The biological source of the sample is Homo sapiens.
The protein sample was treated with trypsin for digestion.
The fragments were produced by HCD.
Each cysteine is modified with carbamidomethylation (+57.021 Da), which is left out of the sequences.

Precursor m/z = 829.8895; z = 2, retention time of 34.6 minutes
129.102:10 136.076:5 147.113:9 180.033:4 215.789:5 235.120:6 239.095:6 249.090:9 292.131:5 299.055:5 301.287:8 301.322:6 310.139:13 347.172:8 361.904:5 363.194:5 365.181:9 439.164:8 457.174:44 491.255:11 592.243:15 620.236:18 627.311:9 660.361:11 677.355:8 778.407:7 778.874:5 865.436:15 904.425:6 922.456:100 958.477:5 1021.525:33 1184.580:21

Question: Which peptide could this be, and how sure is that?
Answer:
1. EPTM[Oxidation]YVGSTSVQTSR 99%

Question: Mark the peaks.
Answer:
  136.076 imm Y
  249.090 int(TM[Oxidation])
  310.139 b3-H2O
  363.194 y3
  457.174 b4-H2O
  491.255 y4
  620.236 b5-H2O
  677.355 y6
  778.407 y7
  865.436 y8
  922.456 y9
  1021.525 y10
  1184.580 y11

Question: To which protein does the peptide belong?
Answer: Complement C1s subcomponent (C1S, P09871), residues 482 to 496.

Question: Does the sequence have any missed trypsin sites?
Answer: No site was missed.